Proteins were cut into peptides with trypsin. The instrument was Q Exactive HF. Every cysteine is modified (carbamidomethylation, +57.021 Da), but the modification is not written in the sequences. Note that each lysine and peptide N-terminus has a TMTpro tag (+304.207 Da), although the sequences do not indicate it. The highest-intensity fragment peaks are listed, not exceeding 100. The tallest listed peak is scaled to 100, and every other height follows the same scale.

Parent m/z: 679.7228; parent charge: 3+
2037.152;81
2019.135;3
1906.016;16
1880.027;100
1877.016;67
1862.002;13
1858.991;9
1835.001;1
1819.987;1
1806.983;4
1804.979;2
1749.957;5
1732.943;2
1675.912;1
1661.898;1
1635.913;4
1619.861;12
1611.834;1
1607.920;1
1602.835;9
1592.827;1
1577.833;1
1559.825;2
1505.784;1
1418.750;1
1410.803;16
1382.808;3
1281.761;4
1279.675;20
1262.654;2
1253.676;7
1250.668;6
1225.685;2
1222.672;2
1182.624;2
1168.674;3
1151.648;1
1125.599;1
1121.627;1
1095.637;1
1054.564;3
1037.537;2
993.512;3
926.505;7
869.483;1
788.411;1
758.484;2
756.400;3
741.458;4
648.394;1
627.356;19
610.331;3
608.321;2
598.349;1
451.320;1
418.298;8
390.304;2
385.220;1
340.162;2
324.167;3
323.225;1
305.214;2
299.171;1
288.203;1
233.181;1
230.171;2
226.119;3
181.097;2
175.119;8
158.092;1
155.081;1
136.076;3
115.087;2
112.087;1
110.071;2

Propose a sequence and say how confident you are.
LPSRPGAQGIEPQNLR, secure, 99%

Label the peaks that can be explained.
175.12 y1 +R, 288.20 y2 +L, 627.36 y5 +PQN, 756.40 y6 +E, 869.48 y7 +I, 926.51 y8 +G, 1054.56 y9 +Q, 1125.60 y10 +A, 1182.62 y11 +G, 1279.68 y12 +P, 1619.86 y15 +PSR, 418.30 b1 +L, 758.48 b4 +PSR, 1168.67 b9, 1281.76 b10 +I, 1410.80 b11 +E, 1635.91 b13 +PQ, 1749.96 b14 +N, 158.09 y1-NH3, 385.22 y3-NH3, 610.33 y5-NH3, 1037.54 y9-NH3, 1262.65 y12-NH3, 1418.75 y13-NH3, 1505.78 y14-NH3, 1602.84 y15-NH3, 741.46 b4-NH3, 1151.65 b9-NH3, 1732.94 b14-NH3, 390.30 a1, 1382.81 a11, 1607.92 a13, 2037.15 precursor, 226.12 int PGA, 299.17 int QGI, 340.16 int PQN, 112.09 Imm-R-NH3, 305.21 intact tag

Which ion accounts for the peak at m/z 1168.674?
m/z: 1168.674 | Ion: b9 | Description: the first 9 residues (LPSRPGAQG), charge 1+